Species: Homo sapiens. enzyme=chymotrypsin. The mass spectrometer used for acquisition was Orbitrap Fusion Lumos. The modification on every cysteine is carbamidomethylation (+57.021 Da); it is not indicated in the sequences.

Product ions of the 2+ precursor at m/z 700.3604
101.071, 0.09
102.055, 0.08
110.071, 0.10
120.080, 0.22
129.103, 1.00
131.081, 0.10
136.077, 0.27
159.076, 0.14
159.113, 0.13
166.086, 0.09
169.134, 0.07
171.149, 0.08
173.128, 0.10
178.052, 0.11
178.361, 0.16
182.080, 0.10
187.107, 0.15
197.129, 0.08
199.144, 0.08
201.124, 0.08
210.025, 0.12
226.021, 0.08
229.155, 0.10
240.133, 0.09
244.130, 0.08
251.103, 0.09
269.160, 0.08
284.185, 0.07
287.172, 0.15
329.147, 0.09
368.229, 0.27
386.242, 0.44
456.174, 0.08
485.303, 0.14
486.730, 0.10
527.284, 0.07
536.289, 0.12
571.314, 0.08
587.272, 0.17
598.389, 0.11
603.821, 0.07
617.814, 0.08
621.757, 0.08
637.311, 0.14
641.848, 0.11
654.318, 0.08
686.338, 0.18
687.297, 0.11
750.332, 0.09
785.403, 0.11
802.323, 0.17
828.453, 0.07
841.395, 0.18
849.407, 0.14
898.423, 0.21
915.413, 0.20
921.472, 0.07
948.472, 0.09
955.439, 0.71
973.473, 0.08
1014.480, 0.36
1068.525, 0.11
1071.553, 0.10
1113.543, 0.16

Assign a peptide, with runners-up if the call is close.
#1 GTKVVLDDKDYF | 0.99

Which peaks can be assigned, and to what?
386.242	b4+
1014.480	y8+
368.229	b4-H2O+
136.077	immonium Y
120.080	immonium F
915.413	y7+
802.323	y6+
1113.543	y9+
287.172	b3+
485.303	b5+
159.076	b2+
536.289	b10++
598.389	b6+
687.297	y5+
1071.553	b10+
131.081	a2+
329.147	y2+
166.086	y1+
269.160	b3-H2O+
617.814	b11++
527.284	b10-H2O++
828.453	b8+

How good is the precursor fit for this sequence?
A theoretical m/z of 700.3588 puts the error at +2.2 ppm.

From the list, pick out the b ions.
b2, b3, b4, b5, b6, b8, b10 and b11.